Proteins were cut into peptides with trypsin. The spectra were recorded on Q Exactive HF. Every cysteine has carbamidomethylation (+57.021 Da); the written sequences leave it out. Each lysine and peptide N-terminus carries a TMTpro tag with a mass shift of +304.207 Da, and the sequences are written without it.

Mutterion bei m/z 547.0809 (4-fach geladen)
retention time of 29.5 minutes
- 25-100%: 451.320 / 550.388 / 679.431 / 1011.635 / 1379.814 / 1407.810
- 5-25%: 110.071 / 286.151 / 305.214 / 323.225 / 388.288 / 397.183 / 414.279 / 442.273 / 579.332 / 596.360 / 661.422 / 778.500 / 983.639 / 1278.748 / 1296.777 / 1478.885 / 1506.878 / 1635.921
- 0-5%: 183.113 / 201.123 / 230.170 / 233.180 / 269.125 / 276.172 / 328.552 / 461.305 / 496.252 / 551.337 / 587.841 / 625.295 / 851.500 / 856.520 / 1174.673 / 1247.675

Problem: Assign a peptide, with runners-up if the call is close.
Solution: HHKPGGGQVEVK 0.99

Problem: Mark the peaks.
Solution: 1011.635: b3, 1407.810: b8, 451.320: y1, 1379.814: a8, 550.388: y2, 679.431: y3, 442.273: b1, 110.071: imm. H, 579.332: b2, 1635.921: b10, 1478.885: a9, 305.214: intact tag, 1506.878: b9, 983.639: a3, 397.183: PGGGQ internal, 778.500: y4, 661.422: y3-18, 414.279: a1, 269.125: PGGG internal, 1174.673: y9, 587.841: y9^2, 496.252: PGGGQV internal, 551.337: a2

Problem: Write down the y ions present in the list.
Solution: y1, y2, y3, y4 and y9.

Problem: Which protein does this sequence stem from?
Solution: Microtubule-associated protein tau (Mapt, P19332), residues 640 to 651 (not unique: other genes encoding it, 1).